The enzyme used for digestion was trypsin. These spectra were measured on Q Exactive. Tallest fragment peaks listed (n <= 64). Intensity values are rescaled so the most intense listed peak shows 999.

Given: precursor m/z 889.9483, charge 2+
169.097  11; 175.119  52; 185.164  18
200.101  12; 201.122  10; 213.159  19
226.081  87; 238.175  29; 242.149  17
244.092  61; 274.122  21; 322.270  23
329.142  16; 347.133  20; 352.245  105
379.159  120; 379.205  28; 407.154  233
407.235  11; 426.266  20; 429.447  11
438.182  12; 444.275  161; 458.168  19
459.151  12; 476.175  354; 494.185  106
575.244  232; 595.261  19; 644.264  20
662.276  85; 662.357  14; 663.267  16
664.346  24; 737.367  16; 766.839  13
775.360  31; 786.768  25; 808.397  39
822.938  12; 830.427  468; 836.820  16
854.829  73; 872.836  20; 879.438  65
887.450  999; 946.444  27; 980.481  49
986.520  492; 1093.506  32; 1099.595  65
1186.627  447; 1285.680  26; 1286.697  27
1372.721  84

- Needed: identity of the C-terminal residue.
  The residue is arginine (R).

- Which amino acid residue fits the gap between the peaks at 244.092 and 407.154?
  It works out to 163.062, which fits tyrosine (Y) (residue mass 163.063).

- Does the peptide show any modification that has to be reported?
  Yes, the peptide has acetylation on the N-terminus.

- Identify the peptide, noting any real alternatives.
  [Acetyl]-SNYSVSLVGPAPWGFR
ID confidence: 99%

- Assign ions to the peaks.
  internal-PA = 169.10; y1 = 175.12; internal-LV-28 = 185.16; internal-SL = 201.12; internal-LV = 213.16; b2-18 = 226.08; b2 = 244.09; a3 = 379.16; y3 = 379.21; b3 = 407.15; b4-18 = 476.18; b4 = 494.19; b5-18 = 575.24; b6-18 = 662.28; b6-17 = 663.27; b7-18 = 775.36; y7 = 830.43; y8 = 887.45; y9 = 986.52; y10 = 1099.60; y11 = 1186.63; y12 = 1285.68; y13 = 1372.72

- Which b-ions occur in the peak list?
  b2, b3 and b4.

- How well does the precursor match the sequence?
  A theoretical m/z of 889.9467 puts the error at +1.8 ppm.

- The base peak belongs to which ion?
  m/z 887.450 is assigned as y8, that is, the last 8 residues (GPAPWGFR), charge 1+.